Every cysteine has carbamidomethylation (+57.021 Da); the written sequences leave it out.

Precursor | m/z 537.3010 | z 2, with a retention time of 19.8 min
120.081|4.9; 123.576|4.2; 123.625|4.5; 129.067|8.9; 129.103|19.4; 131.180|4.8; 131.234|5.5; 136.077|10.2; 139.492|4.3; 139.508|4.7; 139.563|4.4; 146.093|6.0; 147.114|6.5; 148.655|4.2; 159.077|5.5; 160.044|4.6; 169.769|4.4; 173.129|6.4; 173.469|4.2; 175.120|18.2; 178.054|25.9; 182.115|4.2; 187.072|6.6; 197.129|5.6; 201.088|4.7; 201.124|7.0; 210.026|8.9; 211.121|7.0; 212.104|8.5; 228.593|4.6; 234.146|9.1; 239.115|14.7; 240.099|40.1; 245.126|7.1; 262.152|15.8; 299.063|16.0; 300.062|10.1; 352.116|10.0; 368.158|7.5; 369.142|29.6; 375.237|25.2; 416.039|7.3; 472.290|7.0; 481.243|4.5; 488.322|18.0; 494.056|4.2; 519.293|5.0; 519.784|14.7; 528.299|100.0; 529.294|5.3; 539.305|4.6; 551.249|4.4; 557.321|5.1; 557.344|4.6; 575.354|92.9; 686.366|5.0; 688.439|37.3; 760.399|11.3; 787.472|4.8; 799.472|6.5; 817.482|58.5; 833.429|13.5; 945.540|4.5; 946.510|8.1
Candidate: QQEISIISR, very high
Mods: none
Calculated monoisotopic mass: 1072.5877 Da
Bonds covered: 8 of 8
Protein match: Replicative DNA helicase (dnaB, Q1Q7I3)
Taxon: Kuenenia stuttgartiensis
Precursor neutral mass: 1072.587 Da
Labelled peaks:
internal IS-CO: 173.129
y1: 175.120
internal IS: 201.124
b2-H2O: 239.115
b2-NH3: 240.099
y2-NH3: 245.126
y2: 262.152
b3-H2O: 368.158
b3-NH3: 369.142
y3: 375.237
b4-H2O: 481.243
y4: 488.322
precursor-H2O++: 528.299
y5-H2O: 557.344
y5: 575.354
y6: 688.439
y7-H2O: 799.472
y7: 817.482
y8: 945.540

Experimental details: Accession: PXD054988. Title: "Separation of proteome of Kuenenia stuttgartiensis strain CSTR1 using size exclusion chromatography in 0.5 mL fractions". The sample was sourced from Candidatus Kuenenia stuttgartensis. Conditions of this sample: run type: fraction series; strain: CSTR1; material: cell extract; extract: size exclusion fraction F18 (0.5 mL); fraction: F18. Digestion of the proteins employed trypsin. Measured on Orbitrap Fusion (HCD).